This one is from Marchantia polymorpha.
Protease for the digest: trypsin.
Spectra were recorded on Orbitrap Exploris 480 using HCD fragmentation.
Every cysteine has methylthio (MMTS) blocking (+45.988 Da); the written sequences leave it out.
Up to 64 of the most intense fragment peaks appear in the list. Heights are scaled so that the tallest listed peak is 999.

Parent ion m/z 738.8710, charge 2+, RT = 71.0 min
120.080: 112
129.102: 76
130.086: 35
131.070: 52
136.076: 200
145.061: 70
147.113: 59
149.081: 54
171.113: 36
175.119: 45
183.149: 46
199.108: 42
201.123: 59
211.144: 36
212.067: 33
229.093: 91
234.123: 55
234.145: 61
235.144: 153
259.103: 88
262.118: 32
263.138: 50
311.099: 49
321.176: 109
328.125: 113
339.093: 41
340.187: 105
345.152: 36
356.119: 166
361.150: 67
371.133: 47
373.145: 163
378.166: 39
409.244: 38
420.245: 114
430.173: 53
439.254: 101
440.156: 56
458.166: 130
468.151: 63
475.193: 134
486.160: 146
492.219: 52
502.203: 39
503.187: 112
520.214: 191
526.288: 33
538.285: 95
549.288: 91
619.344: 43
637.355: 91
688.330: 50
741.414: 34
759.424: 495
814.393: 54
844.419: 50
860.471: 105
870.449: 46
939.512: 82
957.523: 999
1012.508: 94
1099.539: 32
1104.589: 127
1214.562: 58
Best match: SGNNFPTPLEVSSK
Assignment confidence: 99%
Formula: C64H101N17O23
Calculated monoisotopic mass: 1475.7256 Da
Precursor mass error: +1.2 ppm
Bonds covered: 11 of 13
Peak identities:
m/z 120.080: imm. F
m/z 129.102: y1-H2O
m/z 130.086: y1-NH3
m/z 145.061: b2
m/z 147.113: y1
m/z 171.113: int. PT-CO
m/z 183.149: int. PL-CO
m/z 199.108: int. PT
m/z 211.144: int. PL
m/z 229.093: int. NN
m/z 234.123: int. NF-CO
m/z 234.145: y2
m/z 259.103: b3
m/z 262.118: int. NF
m/z 321.176: y3
m/z 340.187: int. PLE
m/z 345.152: a4
m/z 356.119: b4-NH3
m/z 373.145: b4
m/z 409.244: int. PTPL
m/z 420.245: y4
m/z 439.254: int. PLEV
m/z 492.219: a5
m/z 502.203: b5-H2O
m/z 503.187: b5-NH3
m/z 520.214: b5
m/z 526.288: int. PLEVS
m/z 538.285: int. PTPLE
m/z 549.288: y5
m/z 637.355: int. PTPLEV
m/z 741.414: y7-H2O
m/z 759.424: y7
m/z 860.471: y8
m/z 939.512: y9-H2O
m/z 957.523: y9
m/z 1104.589: y10